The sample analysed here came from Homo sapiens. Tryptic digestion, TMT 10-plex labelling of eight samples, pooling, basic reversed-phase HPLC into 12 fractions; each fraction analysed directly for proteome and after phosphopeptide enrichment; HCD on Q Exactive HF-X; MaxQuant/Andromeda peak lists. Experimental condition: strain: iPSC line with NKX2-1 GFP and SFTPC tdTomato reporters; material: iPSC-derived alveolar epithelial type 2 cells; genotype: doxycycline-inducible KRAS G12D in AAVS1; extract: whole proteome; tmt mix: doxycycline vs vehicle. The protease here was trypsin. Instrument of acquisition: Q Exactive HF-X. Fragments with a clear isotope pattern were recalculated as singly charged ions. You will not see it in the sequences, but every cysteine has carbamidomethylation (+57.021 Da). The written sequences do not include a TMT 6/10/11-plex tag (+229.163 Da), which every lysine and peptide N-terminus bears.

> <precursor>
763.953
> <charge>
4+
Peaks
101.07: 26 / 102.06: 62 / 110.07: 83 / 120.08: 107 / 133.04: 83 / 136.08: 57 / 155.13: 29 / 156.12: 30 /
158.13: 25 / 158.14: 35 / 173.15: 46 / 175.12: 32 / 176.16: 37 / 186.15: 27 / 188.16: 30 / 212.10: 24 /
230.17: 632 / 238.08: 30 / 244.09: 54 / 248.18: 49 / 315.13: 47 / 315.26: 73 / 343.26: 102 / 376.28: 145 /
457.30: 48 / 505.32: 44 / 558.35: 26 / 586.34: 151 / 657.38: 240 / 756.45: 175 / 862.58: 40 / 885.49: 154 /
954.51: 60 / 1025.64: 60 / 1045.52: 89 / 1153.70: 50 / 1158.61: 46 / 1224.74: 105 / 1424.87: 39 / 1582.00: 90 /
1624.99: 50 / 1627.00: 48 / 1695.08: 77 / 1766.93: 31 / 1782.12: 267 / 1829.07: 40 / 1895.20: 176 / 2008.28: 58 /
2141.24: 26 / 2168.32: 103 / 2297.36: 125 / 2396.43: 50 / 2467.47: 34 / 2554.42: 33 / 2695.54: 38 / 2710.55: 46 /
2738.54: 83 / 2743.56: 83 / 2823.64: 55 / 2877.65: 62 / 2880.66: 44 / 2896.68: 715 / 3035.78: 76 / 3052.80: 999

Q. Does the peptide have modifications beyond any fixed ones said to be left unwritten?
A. No, nothing to report.

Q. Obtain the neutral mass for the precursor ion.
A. In daltons, 3051.783, from (m/z − 1.00728) × 4.

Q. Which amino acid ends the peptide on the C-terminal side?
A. Lysine, i.e. K.

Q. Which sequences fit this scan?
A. INEAVECLLSLKAQYKEK
Chance of being right: 99%

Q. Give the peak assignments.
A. 376.28 (y1), 505.32 (y2), 862.58 (y3), 1025.64 (y4), 1153.70 (y5), 1224.74 (y6), 1582.00 (y7), 1695.08 (y8), 1782.12 (y9), 1895.20 (y10), 2008.28 (y11), 2168.32 (y12), 2297.36 (y13), 2396.43 (y14), 2467.47 (y15), 2710.55 (y17), 343.26 (b1), 457.30 (b2), 586.34 (b3), 657.38 (b4), 756.45 (b5), 885.49 (b6), 1045.52 (b7), 1158.61 (b8), 1829.07 (b12), 315.26 (a1), 558.35 (a3), 3052.80 (parent), 244.09 (internal-NE), 315.13 (internal-NEA), 101.07 (Q immonium), 102.06 (E immonium), 133.04 (C(cam) immonium), 136.08 (Y immonium), 230.17 (whole tag)

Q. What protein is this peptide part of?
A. Bifunctional glutamate/proline--tRNA ligase (EPRS1, P07814), residues 850 to 867.

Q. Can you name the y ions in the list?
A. y1, y2, y3, y4, y5, y6, y7, y8, y9, y10, y11, y12, y13, y14, y15 and y17.

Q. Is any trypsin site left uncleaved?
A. Yes, 2; the enzyme did not cut after K12 and K16.